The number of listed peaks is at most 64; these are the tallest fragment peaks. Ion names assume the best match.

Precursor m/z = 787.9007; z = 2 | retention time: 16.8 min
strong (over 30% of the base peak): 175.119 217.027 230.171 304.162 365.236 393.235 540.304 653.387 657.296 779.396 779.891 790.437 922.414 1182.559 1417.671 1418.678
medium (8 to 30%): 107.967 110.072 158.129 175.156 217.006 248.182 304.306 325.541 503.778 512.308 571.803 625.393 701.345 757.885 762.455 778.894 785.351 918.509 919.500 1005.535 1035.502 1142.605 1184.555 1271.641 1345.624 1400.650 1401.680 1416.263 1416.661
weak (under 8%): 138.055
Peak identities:
y1	175.119
y2	304.162
y5	657.296
y6	785.351
y7	922.414
y8	1035.502
y9	1182.559
b1	393.235
b2	540.304
b3	653.387
b4	790.437
b5	918.509
b6	1005.535
b7	1142.605
b7^2	571.803
b8	1271.641
a1	365.236
a2	512.308
a3	625.393
a4	762.455
parent-18^2	778.894
parent-17^2	779.396
immonium H	110.072
tag ion	230.171
parent-17^2 13C	779.891
Rank 1: [TMT6plex]-YFLHQSHEER - very strong
Modified residues: a TMT 6/10/11-plex tag on the N-terminus
Molecular formula: C68[13C]4H104N19[15N]O20
Intensity explained: 66%
Backbone bonds with an ion: 9 of 9
Observed mass: 1573.787 Da

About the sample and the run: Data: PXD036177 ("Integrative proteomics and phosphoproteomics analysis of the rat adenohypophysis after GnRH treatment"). The sample under study is from Rattus norvegicus. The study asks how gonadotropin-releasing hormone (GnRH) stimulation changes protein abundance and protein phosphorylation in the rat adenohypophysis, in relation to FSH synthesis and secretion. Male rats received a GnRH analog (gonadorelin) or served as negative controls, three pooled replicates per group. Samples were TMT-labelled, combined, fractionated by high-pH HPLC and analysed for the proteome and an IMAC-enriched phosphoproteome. Sample details: material: adenohypophysis; multiplexed conditions: negative control and GnRH (gonadorelin) treated. Proteins were cut into peptides with trypsin. MS instrument: Q Exactive HF | fragmentation: HCD.